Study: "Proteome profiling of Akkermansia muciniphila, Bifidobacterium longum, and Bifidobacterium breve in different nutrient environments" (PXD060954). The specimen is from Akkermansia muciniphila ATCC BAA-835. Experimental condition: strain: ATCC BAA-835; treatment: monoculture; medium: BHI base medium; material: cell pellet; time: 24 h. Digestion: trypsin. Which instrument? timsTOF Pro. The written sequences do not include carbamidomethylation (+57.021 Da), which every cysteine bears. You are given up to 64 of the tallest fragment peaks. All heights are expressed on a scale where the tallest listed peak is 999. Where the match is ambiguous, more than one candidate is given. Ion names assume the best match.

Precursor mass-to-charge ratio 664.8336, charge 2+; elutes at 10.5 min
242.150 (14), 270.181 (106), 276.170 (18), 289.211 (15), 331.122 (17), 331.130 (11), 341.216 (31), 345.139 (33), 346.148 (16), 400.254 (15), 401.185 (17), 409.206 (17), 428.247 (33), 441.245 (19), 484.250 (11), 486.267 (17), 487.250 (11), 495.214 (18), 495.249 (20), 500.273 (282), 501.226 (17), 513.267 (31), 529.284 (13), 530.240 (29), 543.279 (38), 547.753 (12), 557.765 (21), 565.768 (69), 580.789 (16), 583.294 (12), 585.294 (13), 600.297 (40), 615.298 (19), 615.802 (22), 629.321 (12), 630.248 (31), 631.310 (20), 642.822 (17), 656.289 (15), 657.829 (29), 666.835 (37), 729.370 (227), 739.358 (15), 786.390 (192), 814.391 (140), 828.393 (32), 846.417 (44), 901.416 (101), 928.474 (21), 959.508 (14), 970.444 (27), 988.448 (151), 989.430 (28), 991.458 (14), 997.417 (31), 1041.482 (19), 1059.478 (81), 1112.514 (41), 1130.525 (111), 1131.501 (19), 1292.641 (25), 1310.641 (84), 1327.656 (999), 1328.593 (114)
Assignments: 276.170 is y2, 729.370 is y6, 786.390 is y7, 901.416 is y8, 988.448 is y9, 1059.478 is y10, 530.240 is y10^2, 1130.525 is y11, 565.768 is y11^2, 615.298 is y12^2, 270.181 is b3, 341.216 is b4, 428.247 is b5, 543.279 is b6, 600.297 is b7, 828.393 is b9, 484.250 is y4-NH3, 970.444 is y9-H2O, 1041.482 is y10-H2O, 1112.514 is y11-H2O, 400.254 is a5, 242.150 is internal-VAA, 331.122 is internal-ASDG, 345.139 is internal-AASD, 615.802 is y12^2+i
Proposed peptide: VVAASDGPMPQTR, probability 99%
PTMs: none
Backbone bonds with an ion: 9 of 12
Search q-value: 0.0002
Taxon: Akkermansia muciniphila
Measured neutral mass: 1327.653 Da
Termini: one end was not made by the enzyme